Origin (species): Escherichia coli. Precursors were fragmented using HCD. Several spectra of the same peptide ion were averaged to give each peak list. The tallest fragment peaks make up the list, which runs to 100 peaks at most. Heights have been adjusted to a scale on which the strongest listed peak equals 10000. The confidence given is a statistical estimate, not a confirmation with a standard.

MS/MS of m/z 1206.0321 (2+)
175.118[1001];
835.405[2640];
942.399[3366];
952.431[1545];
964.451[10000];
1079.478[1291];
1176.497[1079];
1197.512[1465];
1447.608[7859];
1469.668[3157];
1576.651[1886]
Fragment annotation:
175.118,y1
835.405,y8
964.451,y9
1079.478,y10
1469.668,y14
952.431,y17²⁺
942.399,b7
1176.497,b9
1447.608,b12
1576.651,b13
1197.512,parent-NH3²⁺
Peptide: SYQEYRDYAGVDEGMNGLSTR
Conf.: 90%
Chemical formula: C101H151N29O38S
Bonds covered: 7 of 20
Protein match: Serine/threonine kinase YeaG (yeaG, P0ACY3)
Location: 402-422
Order not fixed by the main ion series: S1-E4, Y5-D7, Y8-A9, G10-V11, G14-T20